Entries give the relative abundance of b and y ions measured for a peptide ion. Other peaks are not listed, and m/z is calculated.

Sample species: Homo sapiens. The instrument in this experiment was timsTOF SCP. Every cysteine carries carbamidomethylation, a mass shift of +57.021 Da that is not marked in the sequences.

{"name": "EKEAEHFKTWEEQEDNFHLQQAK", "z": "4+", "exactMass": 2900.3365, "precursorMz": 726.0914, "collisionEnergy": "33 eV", "x": [258.145, 346.208, 362.709, 387.187, 436.243, 474.267, 493.264, 500.248, 550.772, 587.267, 587.351, 615.299, 708.333, 724.326, 724.410, 743.850, 808.371, 871.478, 985.521], "I": [50, 9, 66, 27, 47, 47, 64, 35, 100, 40, 41, 44, 71, 36, 39, 48, 43, 17, 36], "assignment": ["b2+", "y3+", "y6++", "b3+", "y7++", "y4+", "y8++", "b8++", "b9++", "b5+", "y5+", "y10++", "b11++", "b6+", "y6+", "y12++", "y13++", "y7+", "y8+"]}

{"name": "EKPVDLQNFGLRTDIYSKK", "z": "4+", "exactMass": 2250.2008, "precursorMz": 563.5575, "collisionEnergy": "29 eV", "x": [263.155, 275.208, 341.692, 362.240, 454.266, 505.785, 525.303, 536.277, 562.327, 569.293, 590.838, 638.387, 664.372, 682.377, 721.394, 753.414, 785.423, 841.965, 854.462, 899.478, 924.479], "I": [50, 31, 47, 22, 23, 45, 34, 22, 64, 100, 38, 44, 37, 47, 27, 10, 32, 38, 5, 18, 18], "assignment": ["y4++", "y2+", "b6++", "y3+", "b4+", "y8++", "y4+", "b9++", "y9++", "b5+", "y10++", "y5+", "y11++", "b6+", "y12++", "y6+", "y13++", "y14++", "y7+", "y15++", "b8+"]}

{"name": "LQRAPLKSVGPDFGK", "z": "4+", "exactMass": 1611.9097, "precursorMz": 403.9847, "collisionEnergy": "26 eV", "x": [242.150, 351.203, 398.251, 403.706, 404.264, 466.230, 469.288, 497.314, 525.825, 563.282, 566.341, 620.304, 679.425, 807.520, 894.552], "I": [70, 53, 61, 58, 8, 34, 38, 28, 67, 100, 36, 69, 36, 34, 17], "assignment": ["b2+", "y3+", "b3+", "y8++", "b7++", "y4+", "b4+", "b9++", "b10++", "y5+", "b5+", "y6+", "b6+", "b7+", "b8+"]}

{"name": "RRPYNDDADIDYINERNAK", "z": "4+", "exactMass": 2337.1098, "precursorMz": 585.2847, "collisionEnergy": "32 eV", "x": [244.651, 313.210, 332.193, 366.193, 401.701, 459.215, 488.294, 494.733, 504.267, 552.247, 561.781, 573.326, 608.789, 617.337, 618.323, 666.302, 675.836, 711.355, 731.379, 747.834, 802.395, 804.376, 844.464, 861.398, 883.403, 925.919, 1007.527, 1122.554], "I": [50, 39, 21, 28, 67, 58, 34, 36, 23, 100, 27, 20, 18, 10, 19, 77, 22, 24, 62, 3, 4, 29, 18, 12, 14, 23, 8, 8], "assignment": ["y4++", "b2+", "y3+", "y6++", "b6++", "b7++", "y4+", "b8++", "y8++", "b9++", "y9++", "b4+", "b10++", "y5+", "y10++", "b11++", "y11++", "y12++", "y6+", "b12++", "b6+", "b13++", "y7+", "b14++", "y15++", "b15++", "y8+", "y9+"]}

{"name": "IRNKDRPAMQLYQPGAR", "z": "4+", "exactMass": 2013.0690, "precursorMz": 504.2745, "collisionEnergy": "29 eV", "x": [200.619, 270.192, 303.178, 392.233, 400.230, 402.722, 440.759, 476.278, 512.330, 528.289, 541.798, 605.827, 627.357, 662.369, 691.352, 743.901, 783.458, 804.436, 807.930, 932.495, 951.548], "I": [14, 15, 12, 19, 100, 11, 10, 24, 19, 14, 22, 30, 13, 13, 22, 21, 11, 11, 12, 17, 5], "assignment": ["y4++", "b2+", "y3+", "b6++", "y4+", "y7++", "b7++", "b8++", "b4+", "y5+", "b9++", "b10++", "b5+", "b11++", "y6+", "b12++", "b6+", "y7+", "b13++", "y8+", "b8+"]}

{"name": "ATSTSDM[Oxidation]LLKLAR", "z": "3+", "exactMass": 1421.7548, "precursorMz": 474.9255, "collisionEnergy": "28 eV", "x": [260.124, 359.240, 430.773, 487.335, 531.802, 582.326, 600.419, 625.842, 676.366, 713.503, 860.539], "I": [26, 36, 37, 100, 69, 37, 39, 69, 23, 22, 5], "assignment": ["b3+", "y3+", "y7++", "y4+", "y9++", "y10++", "y5+", "y11++", "y12++", "y6+", "y7+"]}

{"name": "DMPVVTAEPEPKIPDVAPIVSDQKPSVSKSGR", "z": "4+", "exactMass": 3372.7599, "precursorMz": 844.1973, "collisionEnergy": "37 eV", "x": [344.127, 443.196, 537.307, 542.264, 594.820, 638.336, 643.312, 714.349, 720.400, 792.939, 817.453, 828.457, 843.392, 877.992, 945.548, 984.031, 1217.669], "I": [44, 29, 87, 100, 47, 74, 53, 31, 10, 71, 57, 81, 91, 10, 10, 53, 56], "assignment": ["b3+", "b4+", "y10++", "b5+", "y11++", "y12++", "b6+", "b7+", "y7+", "y15++", "y8+", "y16++", "b8+", "y17++", "y9+", "y19++", "y23++"]}

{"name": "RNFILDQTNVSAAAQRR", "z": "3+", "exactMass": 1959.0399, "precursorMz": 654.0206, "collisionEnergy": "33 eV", "x": [301.180, 331.220, 380.211, 380.215, 418.220, 429.749, 459.279, 494.764, 530.316, 531.304, 537.294, 601.320, 601.323, 601.353, 644.388, 658.837, 672.390, 759.415, 759.422, 815.421, 887.473, 893.471, 902.477, 972.533, 988.521, 1102.564], "I": [47, 21, 40, 55, 99, 46, 45, 67, 58, 43, 100, 40, 53, 62, 21, 71, 65, 89, 36, 7, 21, 40, 49, 28, 45, 18], "assignment": ["y5++", "y2+", "b6++", "y7++", "b3+", "y8++", "y3+", "b8++", "y4+", "b4+", "y10++", "b10++", "y11++", "y5+", "b5+", "y12++", "y6+", "b6+", "y7+", "b15++", "b7+", "b16++", "y16++", "y9+", "b8+", "b9+"]}

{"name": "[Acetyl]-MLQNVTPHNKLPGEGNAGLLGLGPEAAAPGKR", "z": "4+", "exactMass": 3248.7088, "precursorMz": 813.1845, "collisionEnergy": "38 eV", "x": [287.142, 360.235, 448.751, 457.288, 477.262, 528.325, 529.244, 533.804, 562.315, 599.362, 618.857, 628.312, 659.850, 670.399, 703.909, 729.360, 736.888, 799.442, 801.409, 886.941, 896.495, 953.516, 963.472, 966.518, 1087.108, 1092.565, 1123.622, 1205.609], "I": [36, 71, 100, 66, 46, 69, 51, 64, 53, 69, 55, 36, 51, 71, 51, 41, 34, 45, 26, 21, 14, 16, 14, 31, 37, 56, 43, 39], "assignment": ["b2+", "y3+", "y9++", "y4+", "y10++", "y5+", "b4+", "y11++", "y12++", "y6+", "y13++", "b5+", "b11++", "y7+", "y15++", "b6+", "b13++", "y8+", "b14++", "b16++", "y9+", "y10+", "b8+", "y21++", "y23++", "b21++", "y12+", "b10+"]}

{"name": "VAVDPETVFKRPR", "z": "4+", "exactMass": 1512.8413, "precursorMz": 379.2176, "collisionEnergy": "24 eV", "x": [352.222, 401.756, 452.280, 482.261, 565.327, 622.841, 703.436], "I": [96, 67, 100, 49, 81, 81, 43], "assignment": ["y5++", "y6++", "y7++", "b5+", "y9++", "y10++", "y5+"]}